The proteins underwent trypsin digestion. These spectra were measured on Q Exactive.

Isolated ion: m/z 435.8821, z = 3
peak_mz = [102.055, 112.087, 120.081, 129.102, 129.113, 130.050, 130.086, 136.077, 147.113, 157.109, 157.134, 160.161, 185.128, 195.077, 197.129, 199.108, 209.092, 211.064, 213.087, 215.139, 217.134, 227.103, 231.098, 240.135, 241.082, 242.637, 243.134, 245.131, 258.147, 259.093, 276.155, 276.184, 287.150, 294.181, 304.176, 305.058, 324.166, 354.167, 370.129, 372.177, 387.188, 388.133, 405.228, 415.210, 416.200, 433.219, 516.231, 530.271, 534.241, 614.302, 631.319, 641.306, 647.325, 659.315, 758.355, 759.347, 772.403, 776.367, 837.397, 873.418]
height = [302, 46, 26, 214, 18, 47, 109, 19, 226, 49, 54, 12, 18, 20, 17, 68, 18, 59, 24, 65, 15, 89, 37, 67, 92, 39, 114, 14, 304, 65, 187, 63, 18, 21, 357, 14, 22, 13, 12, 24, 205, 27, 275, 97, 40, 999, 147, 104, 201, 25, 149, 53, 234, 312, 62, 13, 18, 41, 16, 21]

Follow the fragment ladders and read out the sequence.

The precursor is at m/z 435.8821, its charge is 3+, and its neutral mass is 1304.624 Da.

In the y series, reading runs from the C-terminus and begins at water plus a proton (19.018):
y1 147.113: +128.095 = K
y2 276.155: +129.042 = E
y4 534.241: +258.086 = perhaps E + E
y5 647.325: +113.084 = L/I
y6 776.367: +129.042 = E
y7 873.418: +97.051 = P
MH+ - last y ion: 432.21 = a stretch of undetermined residues

b ladder as read from the N-terminus, with a proton (1.007) as the base:
b2 304.176: +303.169 = possibly F + R (order not shown)
b3 433.219: +129.043 = E
b4 530.271: +97.052 = P
b5 659.315: +129.044 = E
b6 772.403: +113.088 = L/I

Result: <303.169>EPEL<258.086>EK, incomplete where a mass is shown. L = Leu or Ile.

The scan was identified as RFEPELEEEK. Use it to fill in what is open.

RF weighs 303.170, for the gap of 303.169.
EE weighs 258.085, for the gap of 258.086.
Calculated mass 1304.625 Da; observed 1304.624 Da.

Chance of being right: 99%
What each peak is:
102.055,imm. E
112.087,imm. R-NH3
120.081,imm. F
129.102,y_1-H2O
129.113,a_1
130.086,y_1-NH3
147.113,y_1
199.108,int(EP-CO)
209.092,int(EP-H2O)
215.139,int(EL-CO)
227.103,int(EP)
231.098,int(EE-CO)
241.082,int(EE-H2O)
243.134,int(EL)
258.147,y_2-H2O
259.093,int(EE)
276.155,y_2
276.184,a_2
287.150,b_2-NH3
304.176,b_2
324.166,y_5++
354.167,int(ELE-H2O)
372.177,int(ELE)
387.188,y_3-H2O
388.133,int(EEE)
405.228,a_3
415.210,b_3-H2O
433.219,b_3
516.231,y_4-H2O
530.271,b_4
534.241,y_4
631.319,a_5
641.306,b_5-H2O
647.325,y_5
659.315,b_5
758.355,y_6-H2O
759.347,y_6-NH3
772.403,b_6
776.367,y_6
873.418,y_7